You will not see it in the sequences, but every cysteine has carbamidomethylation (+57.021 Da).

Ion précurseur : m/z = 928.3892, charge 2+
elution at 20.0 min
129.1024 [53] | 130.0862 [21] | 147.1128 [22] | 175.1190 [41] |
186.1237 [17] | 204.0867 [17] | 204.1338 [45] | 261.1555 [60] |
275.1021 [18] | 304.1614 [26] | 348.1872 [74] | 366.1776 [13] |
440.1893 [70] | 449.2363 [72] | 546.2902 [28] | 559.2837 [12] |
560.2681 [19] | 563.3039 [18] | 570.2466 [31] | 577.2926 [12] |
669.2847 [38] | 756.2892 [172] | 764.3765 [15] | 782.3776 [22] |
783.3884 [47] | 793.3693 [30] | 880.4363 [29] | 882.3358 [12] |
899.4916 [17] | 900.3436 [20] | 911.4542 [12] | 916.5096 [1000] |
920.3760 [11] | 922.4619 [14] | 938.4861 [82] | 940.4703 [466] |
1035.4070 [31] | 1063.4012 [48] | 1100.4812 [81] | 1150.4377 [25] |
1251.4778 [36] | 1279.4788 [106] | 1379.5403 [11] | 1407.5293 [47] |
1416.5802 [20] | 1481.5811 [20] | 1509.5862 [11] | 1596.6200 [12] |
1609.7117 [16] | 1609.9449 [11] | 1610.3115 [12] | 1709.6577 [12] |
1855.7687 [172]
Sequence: (pyro)-QRGDNSDGSYSEQTSGGK
Match probability: 0.99
Modified residues: cyclisation to pyroglutamate on the N-terminus
Chemical formula: C72H110N24O34
Monoisotopic mass: 1854.7616 Da
Explained intensity: 39%
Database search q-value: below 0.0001
Order not fixed by the main ion series: Q1-D4, N5-D7, G8-S9
Ion assignments: 147.11 = y1, 204.13 = y2, 261.16 = y3, 348.19 = y4, 449.24 = y5, 577.29 = y6, 793.37 = y8, 1100.48 = y11, 1416.58 = y14, 440.19 = b4, 756.29 = b7, 900.34 = b9, 1063.40 = b10, 1150.44 = b11, 1279.48 = b12, 1407.53 = b13, 1709.66 = b17, 129.10 = y1-H2O, 130.09 = y1-NH3, 186.12 = y2-H2O, 559.28 = y6-H2O, 560.27 = y6-NH3, 882.34 = b9-H2O, 1035.41 = a10, 1251.48 = a12, 1379.54 = a13, 1855.77 = precursor

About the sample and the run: The sample material stems from Schistosoma mansoni. Conditions of this sample: material: esophageal fragment; time: adult, 45 days after mouse infection. The protease used was trypsin.